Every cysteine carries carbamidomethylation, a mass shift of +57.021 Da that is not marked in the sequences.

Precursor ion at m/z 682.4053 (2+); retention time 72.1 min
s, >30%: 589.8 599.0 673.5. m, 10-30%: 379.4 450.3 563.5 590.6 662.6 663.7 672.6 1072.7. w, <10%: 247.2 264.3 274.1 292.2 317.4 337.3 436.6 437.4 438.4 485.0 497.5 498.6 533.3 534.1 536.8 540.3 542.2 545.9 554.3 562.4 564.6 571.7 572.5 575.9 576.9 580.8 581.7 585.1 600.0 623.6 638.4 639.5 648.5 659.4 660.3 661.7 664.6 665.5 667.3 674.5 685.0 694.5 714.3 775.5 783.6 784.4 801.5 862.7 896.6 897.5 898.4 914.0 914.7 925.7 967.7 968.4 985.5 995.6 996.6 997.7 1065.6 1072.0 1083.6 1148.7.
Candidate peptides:
1) QYPISLVLAPTR[Label:13C(6)]	secure
Mods: a heavy SILAC label on R12; Mass error: -0.5 ppm; Intensity explained: 48%; Cleavages seen: 6 of 11; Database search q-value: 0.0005; Order not shown by the fragments: Q1-Y2, P3-I4, S5-L6, P10-R12
Labelled peaks: y3 = 379.4; y4 = 450.3; y5 = 563.5; y6 = 662.6; y8 = 862.7; y10 = 1072.7; b2 = 292.2; b7 = 801.5; b8 = 914.7; b5-NH3 = 572.5; b7-NH3 = 784.4; b8-H2O = 896.6; b8-NH3 = 897.5; b9-H2O = 967.7; parent-H2O 2+ = 673.5; y5 M+1 = 564.6; b8-NH3 M+1 = 898.4

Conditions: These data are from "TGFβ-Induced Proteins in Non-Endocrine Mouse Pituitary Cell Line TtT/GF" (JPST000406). The specimen is from Mus musculus. The sample: strain: TtT/GF; material: cultured cells; silac mix: vehicle (light) and SB431542 TGFβ receptor I inhibitor (heavy); fraction: fraction 18. Digested with trypsin. For these measurements the instrument was LTQ Orbitrap. Expect fragment mass errors of up to 0.5 m/z.